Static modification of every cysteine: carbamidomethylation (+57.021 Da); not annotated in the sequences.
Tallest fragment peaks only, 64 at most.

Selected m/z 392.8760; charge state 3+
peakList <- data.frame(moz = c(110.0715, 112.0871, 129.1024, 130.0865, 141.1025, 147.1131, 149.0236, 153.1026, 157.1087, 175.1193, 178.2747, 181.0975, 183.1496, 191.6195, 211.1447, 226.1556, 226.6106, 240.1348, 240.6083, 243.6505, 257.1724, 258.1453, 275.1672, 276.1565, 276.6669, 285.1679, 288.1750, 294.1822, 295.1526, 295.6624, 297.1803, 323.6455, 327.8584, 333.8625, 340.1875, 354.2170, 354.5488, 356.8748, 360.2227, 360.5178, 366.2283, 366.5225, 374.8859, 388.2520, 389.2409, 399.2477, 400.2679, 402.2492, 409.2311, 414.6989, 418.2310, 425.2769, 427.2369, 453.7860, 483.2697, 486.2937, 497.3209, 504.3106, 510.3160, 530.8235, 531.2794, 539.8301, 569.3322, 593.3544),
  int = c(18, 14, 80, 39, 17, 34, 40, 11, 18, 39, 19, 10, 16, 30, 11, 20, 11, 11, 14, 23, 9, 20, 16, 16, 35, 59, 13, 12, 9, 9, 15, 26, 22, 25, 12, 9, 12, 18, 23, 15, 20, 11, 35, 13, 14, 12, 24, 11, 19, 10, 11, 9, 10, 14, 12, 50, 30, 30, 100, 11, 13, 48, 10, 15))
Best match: RQPKT[Phospho]PLEK (confidence 99%)
Modifications: phosphorylation on T5
Formula: C48H86N15O17P
Precursor error: -0.2 ppm
Order not fixed by the main ion series: R1-Q2, P3-K4
Labelled peaks: 147.1131 y1+ +K; 276.1565 y2+ +E; 389.2409 y3+ +L; 486.2937 y4+ +P; 243.6505 y4++; 285.1679 b2+ +RQ; 510.3160 b4+ +PK; 129.1024 y1-H2O+; 130.0865 y1-NH3+; 258.1453 y2-H2O+; 569.3322 y5-H3PO4+; 593.3544 b5-H3PO4+; 297.1803 b5-H3PO4++; 402.2492 b7-H3PO4++; 257.1724 a2+; 340.1875 internal PLE; 354.2170 internal QPK; 112.0871 R-NH3 immonium

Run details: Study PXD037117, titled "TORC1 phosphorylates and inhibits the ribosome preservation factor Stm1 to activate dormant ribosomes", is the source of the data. The study's record names Saccharomyces cerevisiae and Homo sapiens. The sample: extract: phosphopeptides (Fe(III)-IMAC enrichment). Instrument = Orbitrap Fusion Lumos.